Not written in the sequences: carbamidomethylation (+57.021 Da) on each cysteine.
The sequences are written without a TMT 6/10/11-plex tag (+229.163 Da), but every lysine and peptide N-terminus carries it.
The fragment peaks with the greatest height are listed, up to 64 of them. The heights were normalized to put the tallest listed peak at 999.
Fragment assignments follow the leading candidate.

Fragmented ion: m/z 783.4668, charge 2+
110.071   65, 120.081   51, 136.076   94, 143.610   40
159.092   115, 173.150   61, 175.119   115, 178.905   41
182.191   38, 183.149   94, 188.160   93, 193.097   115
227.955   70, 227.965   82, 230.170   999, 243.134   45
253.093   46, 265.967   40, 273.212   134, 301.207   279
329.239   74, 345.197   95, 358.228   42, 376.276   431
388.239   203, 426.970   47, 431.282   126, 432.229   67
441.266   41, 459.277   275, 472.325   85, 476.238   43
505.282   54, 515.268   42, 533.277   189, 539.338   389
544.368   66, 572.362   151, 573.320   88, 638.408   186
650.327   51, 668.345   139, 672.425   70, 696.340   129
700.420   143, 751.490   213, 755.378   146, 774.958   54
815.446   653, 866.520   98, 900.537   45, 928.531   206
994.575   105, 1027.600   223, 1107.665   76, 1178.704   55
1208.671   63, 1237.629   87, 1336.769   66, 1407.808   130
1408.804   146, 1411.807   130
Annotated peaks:
  136.076 imm Y
  230.170 intact tag
  273.212 a1+
  301.207 b1+
  376.276 y1+
  388.239 b2+
  431.282 a3+
  441.266 b3-H2O+
  459.277 b3+
  539.338 y2+
  544.368 a4+
  572.362 b4+
  638.408 y3+
  672.425 a5+
  700.420 b5+
  751.490 y4+
  774.958 prec-NH3++
  815.446 b6+
  866.520 y5+
  900.537 a7+
  928.531 b7+
  994.575 y6+
  1027.600 b8+
  1107.665 y7+
  1178.704 y8+
Proposed peptides:
* ASALQDLVYK (99%)
Formula: C66[13C]8H122N14[15N]2O20
Calculated monoisotopic mass: 1564.9230 Da
Mass error: -2.5 ppm
Explained intensity: 64%
Cleavages seen: 9 of 9
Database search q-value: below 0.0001
Order not shown by the fragments: none

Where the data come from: The sample derives from Drosophila melanogaster. Digestion: trypsin. Fragmentation by HCD; spectra measured on Orbitrap Fusion.